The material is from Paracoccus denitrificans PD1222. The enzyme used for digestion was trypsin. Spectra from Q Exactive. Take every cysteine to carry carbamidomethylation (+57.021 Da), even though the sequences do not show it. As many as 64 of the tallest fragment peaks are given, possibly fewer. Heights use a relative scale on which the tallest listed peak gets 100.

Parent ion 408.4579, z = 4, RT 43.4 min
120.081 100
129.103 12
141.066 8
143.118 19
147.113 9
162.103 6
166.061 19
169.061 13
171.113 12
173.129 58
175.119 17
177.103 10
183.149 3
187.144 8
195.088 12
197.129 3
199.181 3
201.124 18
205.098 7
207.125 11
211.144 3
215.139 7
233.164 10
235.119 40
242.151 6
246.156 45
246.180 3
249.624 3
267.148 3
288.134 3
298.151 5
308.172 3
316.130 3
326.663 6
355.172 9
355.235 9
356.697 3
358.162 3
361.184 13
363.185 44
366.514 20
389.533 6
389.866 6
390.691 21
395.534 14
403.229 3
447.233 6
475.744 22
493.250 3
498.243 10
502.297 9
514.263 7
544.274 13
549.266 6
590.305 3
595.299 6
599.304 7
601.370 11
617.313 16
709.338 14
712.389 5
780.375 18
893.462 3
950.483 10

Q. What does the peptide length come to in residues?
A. The peptide has 16 residues.

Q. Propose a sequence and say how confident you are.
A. EGFLPHGLAGGPHDAR, probability 99%

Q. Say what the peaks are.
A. 120.08: immonium F, 143.12: internal GL-CO, 169.06: b2-H2O, 171.11: internal GL, 175.12: y1, 177.10: internal GF-CO, 183.15: internal LP-CO, 195.09: internal HG, 205.10: internal GF, 207.13: internal PH-CO, 211.14: internal LP, 235.12: internal PH, 242.15: internal GLA, 246.16: y2, 249.62: y4²⁺, 298.15: y5²⁺, 308.17: internal HGL, 316.13: b3-H2O, 326.66: y6²⁺, 355.17: y7²⁺, 361.18: y3, 363.19: y11³⁺, 390.69: y8²⁺, 395.53: y12³⁺, 475.74: y10²⁺, 498.24: y4, 544.27: b5, 595.30: y5, 709.34: y7, 780.38: y8, 893.46: y9, 950.48: y10

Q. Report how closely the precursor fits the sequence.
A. Using the theoretical m/z of 408.4576, one obtains an error of +0.8 ppm.

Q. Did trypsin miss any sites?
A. Zero.

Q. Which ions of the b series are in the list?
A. b5.